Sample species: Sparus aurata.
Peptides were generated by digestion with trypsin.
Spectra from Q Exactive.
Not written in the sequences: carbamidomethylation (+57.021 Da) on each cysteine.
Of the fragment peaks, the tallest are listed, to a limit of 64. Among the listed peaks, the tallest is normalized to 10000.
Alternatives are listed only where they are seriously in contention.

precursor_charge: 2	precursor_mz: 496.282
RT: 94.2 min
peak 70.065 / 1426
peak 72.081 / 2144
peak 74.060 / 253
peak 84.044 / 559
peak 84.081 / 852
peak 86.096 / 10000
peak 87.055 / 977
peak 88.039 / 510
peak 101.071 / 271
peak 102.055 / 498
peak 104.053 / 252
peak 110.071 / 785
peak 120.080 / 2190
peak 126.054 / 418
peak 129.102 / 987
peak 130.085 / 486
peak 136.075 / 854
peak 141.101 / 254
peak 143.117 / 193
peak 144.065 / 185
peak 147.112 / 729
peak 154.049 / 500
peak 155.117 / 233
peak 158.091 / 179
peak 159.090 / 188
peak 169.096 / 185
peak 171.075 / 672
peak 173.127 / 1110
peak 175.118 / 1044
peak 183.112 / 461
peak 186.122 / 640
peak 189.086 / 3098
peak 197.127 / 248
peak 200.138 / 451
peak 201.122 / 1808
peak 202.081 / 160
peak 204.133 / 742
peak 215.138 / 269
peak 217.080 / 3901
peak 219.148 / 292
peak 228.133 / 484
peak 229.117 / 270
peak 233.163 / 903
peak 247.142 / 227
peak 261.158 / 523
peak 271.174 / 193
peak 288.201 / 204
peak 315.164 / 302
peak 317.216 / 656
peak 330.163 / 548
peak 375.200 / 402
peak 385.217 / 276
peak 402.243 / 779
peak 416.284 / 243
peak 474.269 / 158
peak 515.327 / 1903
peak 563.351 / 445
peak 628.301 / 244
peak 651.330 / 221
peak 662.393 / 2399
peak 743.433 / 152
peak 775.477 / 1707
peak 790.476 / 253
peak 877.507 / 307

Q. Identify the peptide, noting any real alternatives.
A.
1) SELFINLR (high)

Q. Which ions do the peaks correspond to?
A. 84.04 [immonium E-H2O] | 86.10 [immonium L/I] | 87.06 [immonium N] | 102.06 [immonium E] | 120.08 [immonium F] | 158.09 [y1-NH3] | 175.12 [y1] | 189.09 [a2] | 200.14 [IN-CO internal] | 217.08 [b2] | 228.13 [IN internal] | 233.16 [LF-CO internal] | 261.16 [LF internal] | 271.17 [y2-NH3] | 288.20 [y2] | 330.16 [b3] | 375.20 [FIN internal] | 385.22 [y3-NH3] | 402.24 [y3] | 515.33 [y4] | 662.39 [y5] | 775.48 [y6]
Apparently also in the isolation window: LSNIFVIGK (2+), giving 147.11 [y1] | 201.12 [b2] | 204.13 [y2] | 315.16 [b3] | 317.22 [y3] | 416.28 [y4] | 563.35 [y5] | 790.48 [y7] | 877.51 [y8]